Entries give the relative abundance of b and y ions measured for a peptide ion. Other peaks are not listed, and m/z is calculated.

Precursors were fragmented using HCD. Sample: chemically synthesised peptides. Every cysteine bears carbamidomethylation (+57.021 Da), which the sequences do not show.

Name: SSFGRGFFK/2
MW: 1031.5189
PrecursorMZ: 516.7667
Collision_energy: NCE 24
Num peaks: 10
147.113 45 y1+
175.071 15 b2+
294.181 29 y2+
429.735 53 y7++
473.251 25 y8++
498.271 5 y4+
711.394 29 y6+
739.352 34 b7+
858.462 40 y7+
886.421 100 b8+

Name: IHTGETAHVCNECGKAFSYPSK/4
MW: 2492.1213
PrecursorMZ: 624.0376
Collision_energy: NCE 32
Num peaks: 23
147.113 34 y1+
234.145 14 y2+
251.150 89 b2+
331.198 77 y3+
352.198 12 b3+
424.206 13 b8++
494.261 11 y4+
572.776 11 y10++
581.293 17 y5+
595.268 19 y15+++
618.947 9 y16+++
675.299 10 b12++
710.347 45 b7+
714.651 29 y19+++
728.361 21 y6+
748.333 100 y20+++
755.314 10 b13++
774.334 35 y13++
794.020 11 y21+++
799.398 33 y7+
823.869 25 y14++
892.398 17 y15++
984.515 9 y9+

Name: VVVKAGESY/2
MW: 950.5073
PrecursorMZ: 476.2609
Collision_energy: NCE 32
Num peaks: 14
182.081 34 y1+
199.144 38 b2+
269.113 23 y2+
298.213 2 b3+
398.156 1 y3+
426.307 1 b4+
497.345 3 b5+
526.214 10 y5+
554.366 2 b6+
654.309 29 y6+
683.409 6 b7+
753.378 100 y7+
770.441 4 b8+
852.446 20 y8+

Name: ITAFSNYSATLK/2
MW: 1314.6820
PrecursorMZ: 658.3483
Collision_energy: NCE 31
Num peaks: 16
147.113 26 y1+
215.139 73 b2+
260.197 13 y2+
286.176 10 b3+
361.245 18 y3+
432.282 13 y4+
515.764 14 y9++
519.314 28 y5+
551.282 3 y10++
601.806 2 y11++
682.377 21 y6+
796.420 41 y7+
883.452 100 y8+
1030.520 70 y9+
1101.557 95 y10+
1202.605 34 y11+

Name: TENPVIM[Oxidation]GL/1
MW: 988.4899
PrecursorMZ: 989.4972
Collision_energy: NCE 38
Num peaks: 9
189.123 4 y2+
231.098 88 b2+
336.159 46 y3+
345.140 100 b3+
442.193 45 b4+
449.243 16 y4+
541.262 17 b5+
645.364 9 y6+
654.346 4 b6+

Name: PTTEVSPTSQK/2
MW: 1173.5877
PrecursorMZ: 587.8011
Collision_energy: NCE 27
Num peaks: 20
199.108 47 b2+
275.171 4 y2+
300.155 7 b3+
362.203 6 y3+
429.198 27 b4+
438.227 1 y8++
463.251 2 y4+
488.751 5 y9++
528.266 23 b5+
539.275 4 y10++
560.304 31 y5+
615.298 10 b6+
647.336 66 y6+
746.404 42 y7+
813.399 3 b8+
875.447 29 y8+
900.431 2 b9+
976.495 100 y9+
1028.490 2 b10+
1077.542 45 y10+

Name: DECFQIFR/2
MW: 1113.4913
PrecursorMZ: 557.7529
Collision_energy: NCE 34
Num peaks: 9
175.119 100 y1+
245.077 38 b2+
322.187 34 y2+
405.107 10 b3+
435.271 30 y3+
435.718 8 y6++
563.330 49 y4+
710.398 52 y5+
870.429 35 y6+

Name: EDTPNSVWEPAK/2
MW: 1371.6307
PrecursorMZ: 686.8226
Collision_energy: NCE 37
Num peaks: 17
147.113 18 y1+
218.150 13 y2+
245.077 27 b2+
315.203 100 y3+
346.124 2 b3+
443.177 1 b4+
444.245 12 y4+
514.264 7 y9++
564.788 1 y10++
630.325 24 y5+
729.393 8 y6+
743.321 1 b7+
816.425 16 y7+
930.468 13 y8+
1027.521 14 y9+
1128.568 1 y10+
1243.595 1 y11+

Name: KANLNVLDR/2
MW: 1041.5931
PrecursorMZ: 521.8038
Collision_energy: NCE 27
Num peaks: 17
175.119 46 y1+
200.139 17 b2+
290.146 7 y2+
314.182 6 b3+
365.216 2 y6++
403.230 17 y3+
422.238 1 y7++
427.266 9 b4+
502.298 16 y4+
541.309 2 b5+
616.341 51 y5+
640.378 6 b6+
729.425 25 y6+
753.462 5 b7+
843.468 76 y7+
868.489 26 b8+
914.505 100 y8+

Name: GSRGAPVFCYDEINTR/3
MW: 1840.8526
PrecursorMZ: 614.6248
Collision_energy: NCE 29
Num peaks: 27
175.119 10 y1+
263.640 21 b6++
276.167 12 y2+
313.174 6 b7++
386.709 15 b8++
390.210 28 y3+
429.220 15 b5+
455.717 5 y7++
466.724 14 b9++
503.294 35 y4+
535.732 8 y8++
548.256 3 b10++
625.342 100 b7+
632.336 46 y5+
670.290 2 b12++
707.327 2 y11++
726.832 1 b13++
747.363 91 y6+
772.410 64 b8+
849.407 2 y14++
910.427 80 y7+
932.441 22 b9+
1070.457 36 y8+
1095.504 2 b10+
1210.531 3 b11+
1217.526 9 y9+
1339.574 4 b12+

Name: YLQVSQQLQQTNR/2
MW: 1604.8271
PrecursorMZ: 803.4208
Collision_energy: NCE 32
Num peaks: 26
175.119 9 y1+
277.155 33 b2+
289.162 11 y2+
390.210 22 y3+
405.213 64 b3+
444.238 1 y7++
504.282 7 b4+
508.268 1 y8++
518.268 28 y4+
551.784 1 y9++
591.314 3 b5+
601.318 1 y10++
646.327 35 y5+
665.347 1 y11++
719.372 2 b6+
721.889 1 y12++
759.411 31 y6+
847.431 2 b7+
887.469 27 y7+
960.515 2 b8+
1015.528 25 y8+
1088.573 1 b9+
1102.560 100 y9+
1201.628 46 y10+
1329.687 17 y11+
1442.771 1 y12+

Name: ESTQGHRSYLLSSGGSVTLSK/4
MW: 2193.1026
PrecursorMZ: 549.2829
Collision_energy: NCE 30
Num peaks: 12
147.113 47 y1+
234.145 50 y2+
347.229 40 y3+
448.277 100 y4+
523.736 52 b9++
547.345 48 y5+
580.278 98 b10++
634.377 27 y6+
636.820 36 b11++
680.336 17 b12++
691.398 34 y7+
748.420 58 y8+

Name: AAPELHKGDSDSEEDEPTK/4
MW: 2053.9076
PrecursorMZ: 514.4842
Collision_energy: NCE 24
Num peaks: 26
143.081 4 b2+
147.113 13 y1+
248.160 7 y2+
295.145 6 y5++
345.213 58 y3+
359.666 11 y6++
374.512 12 b11+++
403.523 10 b12+++
424.188 6 y7++
446.537 28 b13+++
460.235 6 b9++
467.704 7 y8++
474.256 18 y4+
489.551 13 b14+++
527.894 11 b15+++
561.265 50 b11++
568.733 7 y10++
589.283 80 y5+
604.781 32 b12++
669.302 51 b13++
718.325 100 y6+
733.823 14 b14++
791.337 15 b15++
847.368 19 y7+
855.858 7 b16++
934.400 7 y8+